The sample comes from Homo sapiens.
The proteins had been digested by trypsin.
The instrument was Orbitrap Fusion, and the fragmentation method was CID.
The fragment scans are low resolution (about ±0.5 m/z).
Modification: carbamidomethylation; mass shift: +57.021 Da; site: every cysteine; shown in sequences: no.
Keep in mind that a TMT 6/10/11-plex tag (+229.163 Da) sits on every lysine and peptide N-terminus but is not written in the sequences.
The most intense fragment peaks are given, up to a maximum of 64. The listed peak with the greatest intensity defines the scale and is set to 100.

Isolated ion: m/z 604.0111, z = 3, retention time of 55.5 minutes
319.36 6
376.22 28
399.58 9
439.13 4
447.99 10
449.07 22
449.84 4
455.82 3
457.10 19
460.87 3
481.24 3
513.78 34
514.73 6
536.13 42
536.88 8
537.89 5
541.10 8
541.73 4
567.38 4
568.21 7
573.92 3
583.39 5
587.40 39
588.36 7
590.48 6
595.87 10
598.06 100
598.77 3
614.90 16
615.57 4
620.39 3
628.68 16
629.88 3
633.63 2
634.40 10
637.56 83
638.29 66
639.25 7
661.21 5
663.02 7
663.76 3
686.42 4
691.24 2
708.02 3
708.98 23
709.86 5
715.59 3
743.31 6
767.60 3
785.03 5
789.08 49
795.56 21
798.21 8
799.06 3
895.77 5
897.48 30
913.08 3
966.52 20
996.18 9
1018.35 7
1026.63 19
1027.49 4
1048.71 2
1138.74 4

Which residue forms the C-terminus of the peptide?
K = lysine.

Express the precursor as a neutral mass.
A neutral mass of 1809.011 Da follows from (m/z − 1.00728) × 3.

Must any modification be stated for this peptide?
No, none.

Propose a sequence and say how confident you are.
LDQVLVEFTCK
Match confidence: near certain

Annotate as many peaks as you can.
376.22: y1, 399.58: b5(2+), 449.07: b6(2+) or y5-NH3(2+), 457.10: y5(2+), 513.78: b7(2+), 536.13: y2, 587.40: b8(2+), 598.06: parent-H2O(3+), 628.68: b9-H2O(2+), 638.29: b9(2+), 708.98: b10-H2O(2+), 897.48: b6, 1026.63: b7, 1027.49: b7 iso1

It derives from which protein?
Exostosin-like 3 (EXTL3, O43909), residues 391 to 401.

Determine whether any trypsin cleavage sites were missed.
None.

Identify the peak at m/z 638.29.
m/z 638.29 is b9(2+): the first 9 residues (LDQVLVEFT), charge 2+.